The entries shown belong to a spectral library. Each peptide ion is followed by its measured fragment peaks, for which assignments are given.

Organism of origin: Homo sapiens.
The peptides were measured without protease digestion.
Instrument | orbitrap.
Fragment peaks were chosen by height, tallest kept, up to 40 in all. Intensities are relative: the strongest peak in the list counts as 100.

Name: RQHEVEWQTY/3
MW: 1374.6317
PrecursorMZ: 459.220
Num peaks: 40
101.071 13 immonium Q
102.056 15 immonium E
110.072 21 immonium H
112.087 5 immonium R-NH3
119.049 9
120.081 16
124.076 5
129.103 28
130.065 48
136.076 83 immonium Y
143.118 30
159.092 65 immonium W
161.092 8
165.055 46
167.082 7
182.082 72 y1
187.087 7
197.619 5
199.181 28
201.124 7
213.160 6
218.930 10
227.176 44
233.114 36
276.138 11 b4++
283.129 18 y2
285.167 6 b2
298.120 13
311.674 5
325.673 12 b5++
422.226 21 b3
483.229 4 b7++
551.271 27 b4
594.311 7
650.335 17 b5
751.387 15 a6
779.380 100 b6
965.459 13 b7
1203.561 26
1375.641 22 parent
Match probability: 0.99

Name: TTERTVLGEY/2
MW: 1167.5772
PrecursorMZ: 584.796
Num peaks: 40
84.043 13
84.081 12
86.097 67 immonium L/I
102.055 22 immonium E
110.072 8
120.081 20
129.102 22
130.086 5
136.075 75 immonium Y
157.097 6
159.077 12 int. GE-CO
165.054 40
171.113 6 int. LG
173.128 4
175.108 9 a2
182.081 100 y1
187.071 27 int. GE
187.144 8
199.180 10
203.102 7 b2
218.303 5
247.107 7
293.113 33 y2-H2O
300.155 5 int. LGE
329.115 6
488.246 5 b4
589.292 5 b5
656.370 5
660.365 14 a6
687.369 5
688.363 37 b6
728.361 6
773.450 25 a7
785.412 5
801.445 56 b7
858.467 68 b8
941.401 5
959.511 28 a9
966.485 18 y8
987.510 96 b9
Match probability: 0.99

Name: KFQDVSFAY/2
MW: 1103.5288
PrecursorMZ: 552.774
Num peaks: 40
84.045 4 immonium Q-NH3
84.082 24 immonium K-NH3
86.097 39
87.056 4
88.040 3 immonium D
102.056 5
104.054 6
110.072 12
119.050 4
120.082 66 immonium F
123.045 4
129.103 19
136.076 69 immonium Y
147.045 3
165.055 48
173.129 8
182.082 100 y1
191.118 3
199.182 6
201.124 3
207.113 8
235.107 8 y2-H2O
244.093 3 int. QD
253.119 25 y2
276.135 3 int. FQ
293.114 4
306.146 3 int. SFA
343.163 3 int. QDV
369.262 3
391.162 3 int. FQD
404.229 3 b3
519.259 7 b4
618.321 6 b5
687.355 9 b6-H2O
688.345 3
705.355 15 b6
824.429 5 a7
834.412 2 b7-H2O
852.423 17 b7
923.458 9 b8
Match probability: 0.99

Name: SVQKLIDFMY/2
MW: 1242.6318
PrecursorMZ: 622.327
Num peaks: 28
86.096 59 immonium L/I
101.072 13 immonium Q
104.053 96 immonium M
110.072 7
120.081 71 immonium F
129.102 25
136.076 83 immonium Y
146.543 4
147.045 6
159.113 61 a2
165.055 54
182.081 100 y1
187.108 24 b2
187.142 7
218.331 28
227.176 5 int. LI
235.108 8 int. DF-CO
239.149 6
240.134 5
263.103 10 int. DF
313.123 19 y2
315.167 5 b3
556.349 14 b5
669.434 7 b6
727.410 8
784.453 21 b7
866.418 7
931.517 8 b8
Match probability: 0.99